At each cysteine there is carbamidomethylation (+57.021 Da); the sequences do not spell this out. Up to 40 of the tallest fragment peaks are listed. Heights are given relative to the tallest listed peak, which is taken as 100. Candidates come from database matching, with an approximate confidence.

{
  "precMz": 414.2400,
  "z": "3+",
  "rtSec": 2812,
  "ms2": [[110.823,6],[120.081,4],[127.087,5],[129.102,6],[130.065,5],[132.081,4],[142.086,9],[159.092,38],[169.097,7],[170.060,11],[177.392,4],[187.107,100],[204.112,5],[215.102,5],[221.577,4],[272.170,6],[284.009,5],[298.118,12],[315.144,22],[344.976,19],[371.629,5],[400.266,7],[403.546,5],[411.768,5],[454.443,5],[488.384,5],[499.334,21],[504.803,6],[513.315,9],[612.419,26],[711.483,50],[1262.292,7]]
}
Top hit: DVWQVIVKPR picked at isotope +1
ID confidence: 65%
Alternatives: DVWQ[+0.9840]VIVKPR, 20%
Source protein: Insulin receptor substrate 4 (IRS4, O14654) | Precursor neutral mass: 1239.698 Da (M+1 peak)
Peak identities under the best match: 187.107 = a2 | 711.483 = y6 | 159.092 = immonium W | 612.419 = y5 | 315.144 = internal WQ | 499.334 = y4 | 513.315 = y8++ | 400.266 = y3 | 504.803 = y8-NH3++ | 272.170 = y2 | 215.102 = b2

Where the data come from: Derived from Homo sapiens. Proteolysis: trypsin. Acquired with HCD fragmentation.